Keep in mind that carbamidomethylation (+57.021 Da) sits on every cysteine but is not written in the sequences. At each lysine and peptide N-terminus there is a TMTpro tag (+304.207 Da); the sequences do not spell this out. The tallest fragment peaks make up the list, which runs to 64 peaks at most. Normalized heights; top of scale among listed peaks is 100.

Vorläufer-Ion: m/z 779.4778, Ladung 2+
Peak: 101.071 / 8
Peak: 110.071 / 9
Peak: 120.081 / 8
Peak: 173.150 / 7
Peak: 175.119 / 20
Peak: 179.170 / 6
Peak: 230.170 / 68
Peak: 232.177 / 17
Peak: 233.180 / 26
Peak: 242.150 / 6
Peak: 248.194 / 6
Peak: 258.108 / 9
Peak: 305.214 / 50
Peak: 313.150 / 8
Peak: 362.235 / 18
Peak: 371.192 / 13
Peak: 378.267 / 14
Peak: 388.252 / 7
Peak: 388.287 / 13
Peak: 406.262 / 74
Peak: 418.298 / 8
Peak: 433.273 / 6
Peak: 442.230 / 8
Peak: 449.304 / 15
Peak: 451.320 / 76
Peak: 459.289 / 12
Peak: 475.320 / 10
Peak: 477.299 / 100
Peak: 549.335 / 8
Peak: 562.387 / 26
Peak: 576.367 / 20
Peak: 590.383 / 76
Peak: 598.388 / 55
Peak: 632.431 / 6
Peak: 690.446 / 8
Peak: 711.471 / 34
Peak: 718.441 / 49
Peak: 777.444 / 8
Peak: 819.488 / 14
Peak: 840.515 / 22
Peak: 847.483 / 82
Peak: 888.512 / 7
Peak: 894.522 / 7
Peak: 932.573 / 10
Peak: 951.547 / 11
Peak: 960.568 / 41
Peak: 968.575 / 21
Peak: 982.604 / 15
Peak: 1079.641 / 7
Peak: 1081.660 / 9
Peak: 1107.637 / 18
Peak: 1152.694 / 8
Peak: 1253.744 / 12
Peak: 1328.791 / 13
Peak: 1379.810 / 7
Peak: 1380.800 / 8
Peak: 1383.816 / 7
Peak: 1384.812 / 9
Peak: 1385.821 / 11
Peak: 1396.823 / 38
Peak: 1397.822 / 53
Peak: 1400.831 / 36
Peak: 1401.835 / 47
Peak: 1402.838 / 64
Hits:
#1 TAIQELFK (very strong)
Modified residues: only the fixed ones; Molecular formula: C60[13C]14H122N12[15N]4O19; Matched intensity: 59%; Stretches of unproven order: none
Peaks accounted for:
Peak: 101.071 / 8 [Q immonium]
Peak: 110.071 / 9 [?]
Peak: 120.081 / 8 [F immonium]
Peak: 173.150 / 7 [?]
Peak: 175.119 / 20 [?]
Peak: 179.170 / 6 [?]
Peak: 230.170 / 68 [?]
Peak: 232.177 / 17 [?]
Peak: 233.180 / 26 [?]
Peak: 242.150 / 6 [int(IQ)]
Peak: 248.194 / 6 [?]
Peak: 258.108 / 9 [int(QE)]
Peak: 305.214 / 50 [cleaved tag]
Peak: 313.150 / 8 [?]
Peak: 362.235 / 18 [?]
Peak: 371.192 / 13 [int(IQE)]
Peak: 378.267 / 14 [a_1]
Peak: 388.252 / 7 [?]
Peak: 388.287 / 13 [?]
Peak: 406.262 / 74 [b_1]
Peak: 418.298 / 8 [?]
Peak: 433.273 / 6 [?]
Peak: 442.230 / 8 [int(AIQE)]
Peak: 449.304 / 15 [a_2]
Peak: 451.320 / 76 [y_1]
Peak: 459.289 / 12 [b_2-H2O]
Peak: 475.320 / 10 [?]
Peak: 477.299 / 100 [b_2]
Peak: 549.335 / 8 [?]
Peak: 562.387 / 26 [a_3]
Peak: 576.367 / 20 [?]
Peak: 590.383 / 76 [b_3]
Peak: 598.388 / 55 [y_2]
Peak: 632.431 / 6 [?]
Peak: 690.446 / 8 [a_4]
Peak: 711.471 / 34 [y_3]
Peak: 718.441 / 49 [b_4]
Peak: 777.444 / 8 [?]
Peak: 819.488 / 14 [a_5]
Peak: 840.515 / 22 [y_4]
Peak: 847.483 / 82 [b_5]
Peak: 888.512 / 7 [?]
Peak: 894.522 / 7 [?]
Peak: 932.573 / 10 [a_6]
Peak: 951.547 / 11 [y_5-NH3]
Peak: 960.568 / 41 [b_6]
Peak: 968.575 / 21 [y_5]
Peak: 982.604 / 15 [?]
Peak: 1079.641 / 7 [a_7]
Peak: 1081.660 / 9 [y_6]
Peak: 1107.637 / 18 [b_7]
Peak: 1152.694 / 8 [y_7]
Peak: 1253.744 / 12 [?]
Peak: 1328.791 / 13 [?]
Peak: 1379.810 / 7 [?]
Peak: 1380.800 / 8 [?]
Peak: 1383.816 / 7 [?]
Peak: 1384.812 / 9 [?]
Peak: 1385.821 / 11 [?]
Peak: 1396.823 / 38 [?]
Peak: 1397.822 / 53 [?]
Peak: 1400.831 / 36 [?]
Peak: 1401.835 / 47 [?]
Peak: 1402.838 / 64 [?]

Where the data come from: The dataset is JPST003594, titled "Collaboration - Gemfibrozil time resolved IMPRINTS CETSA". Taxonomy: Homo sapiens. The sample: strain: PC3; fraction: 17. Protein digestion was performed with trypsin. MS instrument: Q Exactive | fragmentation: HCD.